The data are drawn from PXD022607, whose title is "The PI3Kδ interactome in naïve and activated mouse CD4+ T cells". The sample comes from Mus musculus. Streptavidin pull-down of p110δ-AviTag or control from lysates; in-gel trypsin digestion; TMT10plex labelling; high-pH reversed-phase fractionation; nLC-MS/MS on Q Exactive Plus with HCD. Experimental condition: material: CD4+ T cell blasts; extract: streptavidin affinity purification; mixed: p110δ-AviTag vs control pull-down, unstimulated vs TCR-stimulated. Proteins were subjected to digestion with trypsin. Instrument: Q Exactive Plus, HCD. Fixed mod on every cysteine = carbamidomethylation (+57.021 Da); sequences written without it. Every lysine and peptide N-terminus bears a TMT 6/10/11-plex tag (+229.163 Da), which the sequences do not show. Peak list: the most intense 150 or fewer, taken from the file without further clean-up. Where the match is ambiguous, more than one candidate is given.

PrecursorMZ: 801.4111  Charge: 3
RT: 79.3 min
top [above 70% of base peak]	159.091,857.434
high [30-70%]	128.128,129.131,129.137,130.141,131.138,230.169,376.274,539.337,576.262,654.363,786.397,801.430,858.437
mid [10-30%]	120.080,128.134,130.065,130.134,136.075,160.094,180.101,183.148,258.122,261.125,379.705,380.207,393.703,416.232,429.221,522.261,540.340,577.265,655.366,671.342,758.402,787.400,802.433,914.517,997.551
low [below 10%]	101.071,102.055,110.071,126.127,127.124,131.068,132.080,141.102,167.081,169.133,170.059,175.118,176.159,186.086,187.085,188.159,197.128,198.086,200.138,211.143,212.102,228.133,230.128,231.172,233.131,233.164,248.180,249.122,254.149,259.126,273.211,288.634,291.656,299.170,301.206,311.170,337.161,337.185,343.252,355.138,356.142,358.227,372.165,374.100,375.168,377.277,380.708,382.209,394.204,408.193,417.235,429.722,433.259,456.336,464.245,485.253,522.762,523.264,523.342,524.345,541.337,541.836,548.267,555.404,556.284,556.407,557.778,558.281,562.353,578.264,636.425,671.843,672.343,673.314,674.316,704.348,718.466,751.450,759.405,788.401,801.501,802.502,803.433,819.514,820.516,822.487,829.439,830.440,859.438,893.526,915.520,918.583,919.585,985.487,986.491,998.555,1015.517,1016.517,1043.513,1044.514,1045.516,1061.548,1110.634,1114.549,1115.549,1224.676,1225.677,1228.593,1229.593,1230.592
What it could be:
  ADCPIAWANLM(+15.99)LFDYK, 0.99
Modified residues: oxidation on M11
Chemical formula: C105[13C]8H170N22[15N]2O29S2
Error: -4.2 ppm
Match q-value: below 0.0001
Order not fixed by the main ion series: L12-F13
What each peak is: 120.080 is immonium F; 126.127 is reporter ion; 127.124 is reporter ion; 128.128 is reporter ion; 128.134 is reporter ion; 129.131 is reporter ion; 129.137 is reporter ion; 130.134 is reporter ion; 130.141 is reporter ion; 131.138 is reporter ion; 136.075 is immonium Y; 159.091 is immonium W; 160.094 is immonium W isotope; 183.148 is PI-CO internal; 186.086 is AN internal; 200.138 is NL-CO internal; 211.143 is PI internal; 228.133 is NL internal; 230.128 is AW-CO internal; 230.169 is cleaved tag; 231.172 is cleaved tag isotope; 233.131 is LM(+15.99)-CO internal; 258.122 is AW internal; 259.126 is AW internal isotope; 261.125 is LM(+15.99) internal; 273.211 is a1; 299.170 is ANL internal; 301.206 is b1; 372.165 is WAN internal; 375.168 is NLM(+15.99) internal; 376.274 is y1; 377.277 is y1 isotope; 408.193 is M(+15.99)LF internal; 416.232 is b2; 417.235 is b2 isotope; 539.337 is y2; 540.340 is y2 isotope; 548.267 is a3; 576.262 is b3; 577.265 is b3 isotope; 578.264 is b3 2nd isotope; 654.363 is y3; 655.366 is y3 isotope; 673.314 is b4; 674.316 is b4 isotope; 758.402 is a5; 759.405 is a5 isotope; 786.397 is b5; 787.400 is b5 isotope; 788.401 is b5 2nd isotope; 829.439 is a6; 830.440 is a6 isotope; 857.434 is b6; 858.437 is b6 isotope; 859.438 is b6 2nd isotope; 914.517 is y5; 915.520 is y5 isotope; 985.487 is y14-NH3++; 997.551 is y6-CH4SO; 998.555 is y6-CH4SO isotope; 1015.517 is a7; 1016.517 is a7 isotope; 1043.513 is b7; 1044.514 is b7 isotope; 1045.516 is b7 2nd isotope; 1061.548 is y6; 1110.634 is y7-CH4SO; 1114.549 is b8; 1115.549 is b8 isotope; 1224.676 is y8-CH4SO; 1225.677 is y8-CH4SO isotope; 1228.593 is b9; 1229.593 is b9 isotope; 1230.592 is b9 2nd isotope